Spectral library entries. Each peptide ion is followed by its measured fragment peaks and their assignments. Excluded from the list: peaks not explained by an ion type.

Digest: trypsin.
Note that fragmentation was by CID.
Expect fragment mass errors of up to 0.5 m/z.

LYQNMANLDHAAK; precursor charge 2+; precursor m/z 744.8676
598.2 : 100 <y11-H2O^2+> / 688.4 : 65 <y12^2+> / 839.3 : 53 <y8> / 736.1 : 46 <precursor-H2O^2+> / 1084.5 : 41 <y10>
606.8 : 36 <y11^2+> / 768.3 : 33 <y7> / 654.3 : 27 <y6> / 970.3 : 25 <y9> / 650.2 : 24 <b5>
541.2 : 23 <y5> / 948.3 : 23 <b8> / 840.4 : 20 <y8 13C> / 426.2 : 19 <y4> / 1063.5 : 13 <b9>
704.3 : 11 <b6-NH3> / 655.2 : 11 <y6 13C> / 405.1 : 10 <b3> / 971.3 : 10 <y9 13C>
Estimated confidence: confident, 99%

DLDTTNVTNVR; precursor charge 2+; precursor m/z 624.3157
616.0 : 100 <precursor-NH3^2+> / 615.1 : 95 <precursor-H2O^2+> / 489.2 : 55 <y4> / 759.2 : 27 <b7> / 388.2 : 23 <y3>
588.2 : 22 <y5> / 702.2 : 22 <y6> / 490.2 : 17 <y4 13C> / 274.2 : 16 <y2> / 1073.3 : 15 <b10>
546.1 : 14 <b5> / 760.2 : 14 <b7 13C> / 803.3 : 13 <y7> / 1019.3 : 12 <y9> / 510.4 : 10 <y9^2+>
860.4 : 10 <b8> / 1020.3 : 9 <y9 13C> / 742.2 : 9 <b7-NH3> / 703.4 : 9 <y6 13C> / 557.8 : 8 <y10-H2O^2+>
570.1 : 8 <y5-H2O>
Estimated confidence: confident, 99%

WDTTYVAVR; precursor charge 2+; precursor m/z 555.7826
546.6 : 100 <precursor-H2O^2+> / 809.4 : 52 <y7> / 444.2 : 31 <y4> / 607.2 : 29 <y5> / 302.1 : 25 <b2>
285.0 : 25 <b2-NH3> / 345.2 : 24 <y3> / 708.3 : 23 <y6> / 810.3 : 18 <y7 13C> / 403.1 : 17 <b3>
608.2 : 12 <y5 13C> / 445.2 : 11 <y4 13C> / 924.4 : 10 <y8> / 667.1 : 10 <b5> / 709.4 : 8 <y6 13C>
486.3 : 8 <b4-H2O> / 649.1 : 7 <b5-H2O> / 748.3 : 7 <b6-H2O> / 925.4 : 7 <y8 13C> / 175.1 : 7 <y1>
936.3 : 3 <b8> / 749.3 : 3 <b6-H2O 13C>
Estimated confidence: confident, 99%